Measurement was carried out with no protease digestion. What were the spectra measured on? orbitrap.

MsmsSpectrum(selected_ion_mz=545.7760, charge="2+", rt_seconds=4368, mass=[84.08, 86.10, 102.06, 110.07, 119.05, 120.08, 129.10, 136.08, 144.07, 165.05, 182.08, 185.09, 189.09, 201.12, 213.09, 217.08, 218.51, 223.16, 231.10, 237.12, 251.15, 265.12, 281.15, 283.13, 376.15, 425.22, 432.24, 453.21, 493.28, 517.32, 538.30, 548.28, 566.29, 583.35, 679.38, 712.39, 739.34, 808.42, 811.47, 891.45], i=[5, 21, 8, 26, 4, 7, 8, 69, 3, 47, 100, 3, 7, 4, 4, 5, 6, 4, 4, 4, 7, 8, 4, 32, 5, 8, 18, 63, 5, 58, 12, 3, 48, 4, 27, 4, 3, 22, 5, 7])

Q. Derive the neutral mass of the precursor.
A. The value is 1089.537 Da, the product of (m/z − 1.00728) and 2.

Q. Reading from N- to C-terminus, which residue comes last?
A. Y, tyrosine.

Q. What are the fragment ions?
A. 182.08 = y1 +Y, 283.13 = y2 +T, 217.08 = b2 +DT, 453.21 = b4 +VH, 566.29 = b5 +I, 679.38 = b6 +L, 808.42 = b7 +E, 265.12 = y2-H2O, 548.28 = b5-H2O, 891.45 = b8-H2O, 189.09 = a2, 425.22 = a4, 538.30 = a5, 201.12 = internal-TV, 213.09 = internal-ET-H2O, 223.16 = internal-HI-CO, 231.10 = internal-ET, 251.15 = internal-HI, 493.28 = internal-HILE, 86.10 = Imm-L/I, 102.06 = Imm-E, 110.07 = Imm-H, 136.08 = Imm-Y

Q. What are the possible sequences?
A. DTVHILETY (confidence 0.99)

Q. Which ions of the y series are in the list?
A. y1 and y2.

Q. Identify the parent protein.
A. Dedicator of cytokinesis protein 1 (DOCK1, Q14185), residues 34 to 42.